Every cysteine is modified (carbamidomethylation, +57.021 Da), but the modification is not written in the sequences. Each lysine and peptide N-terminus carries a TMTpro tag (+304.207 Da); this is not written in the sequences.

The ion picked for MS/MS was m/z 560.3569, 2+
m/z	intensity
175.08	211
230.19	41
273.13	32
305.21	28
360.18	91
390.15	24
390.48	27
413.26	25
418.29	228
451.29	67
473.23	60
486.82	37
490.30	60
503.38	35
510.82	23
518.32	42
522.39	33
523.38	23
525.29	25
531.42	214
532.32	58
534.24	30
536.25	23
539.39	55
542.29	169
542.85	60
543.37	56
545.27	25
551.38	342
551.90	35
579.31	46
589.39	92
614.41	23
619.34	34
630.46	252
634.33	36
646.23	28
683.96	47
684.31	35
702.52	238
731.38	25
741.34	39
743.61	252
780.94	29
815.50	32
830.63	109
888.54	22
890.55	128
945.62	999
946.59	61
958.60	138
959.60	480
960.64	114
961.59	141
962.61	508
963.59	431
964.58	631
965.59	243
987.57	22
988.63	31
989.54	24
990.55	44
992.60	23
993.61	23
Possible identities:
* LIVLSDR (prob. 99%)
Formula: C44[13C]7H91N11[15N]2O14
Calculated mass: 1118.6984 Da
Precursor mass error: +0.8 ppm
Share of listed intensity explained: 44%
Backbone bonds with an ion: 6 of 6
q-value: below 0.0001
Measured neutral mass: 1118.699 Da
Stretches of unproven order: none
Ion assignments: 175.08 y1, 490.30 y4, 589.39 y5, 702.52 y6, 418.29 b1, 531.42 b2, 630.46 b3, 743.61 b4, 830.63 b5, 945.62 b6, 273.13 y2-NH3, 360.18 y3-NH3, 473.23 y4-NH3, 503.38 a2, 551.38 precursor-H2O 2+, 532.32 b2 13C, 946.59 b6 13C

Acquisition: Derived from Streptomyces formicae. Experimental condition: material: whole-cell biomass; medium: SFM agar; time: 5 days growth. Digestion of the proteins employed trypsin. The spectra come from Orbitrap Eclipse, and fragmentation was by CID. Fragment masses are of low resolution, good to about 0.5 m/z.